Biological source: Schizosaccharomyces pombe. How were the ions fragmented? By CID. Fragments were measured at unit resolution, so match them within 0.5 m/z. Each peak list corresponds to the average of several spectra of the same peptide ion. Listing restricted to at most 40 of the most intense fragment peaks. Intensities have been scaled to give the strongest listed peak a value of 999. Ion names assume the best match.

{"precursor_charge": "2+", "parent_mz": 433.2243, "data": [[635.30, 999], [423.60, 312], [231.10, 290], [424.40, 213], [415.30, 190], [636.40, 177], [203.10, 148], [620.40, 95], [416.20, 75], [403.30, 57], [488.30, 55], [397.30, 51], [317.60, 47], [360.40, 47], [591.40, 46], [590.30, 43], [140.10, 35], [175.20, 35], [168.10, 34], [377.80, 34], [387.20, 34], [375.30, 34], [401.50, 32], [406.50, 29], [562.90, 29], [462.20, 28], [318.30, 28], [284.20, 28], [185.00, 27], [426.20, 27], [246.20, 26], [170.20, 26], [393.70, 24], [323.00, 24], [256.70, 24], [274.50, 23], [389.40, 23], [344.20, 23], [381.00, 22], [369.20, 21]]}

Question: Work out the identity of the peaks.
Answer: 246.20 (y2 +VK) | 635.30 (y5 +FQN) | 231.10 (b2 +TE) | 620.40 (b5 +FQN) | 203.10 (a2) | 636.40 (y5+i)

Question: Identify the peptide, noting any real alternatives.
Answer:
* TEFQNVK - highly likely, 90%

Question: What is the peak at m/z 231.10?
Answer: The signal at m/z 231.10 corresponds to b2, namely the first 2 residues (TE), charge 1+.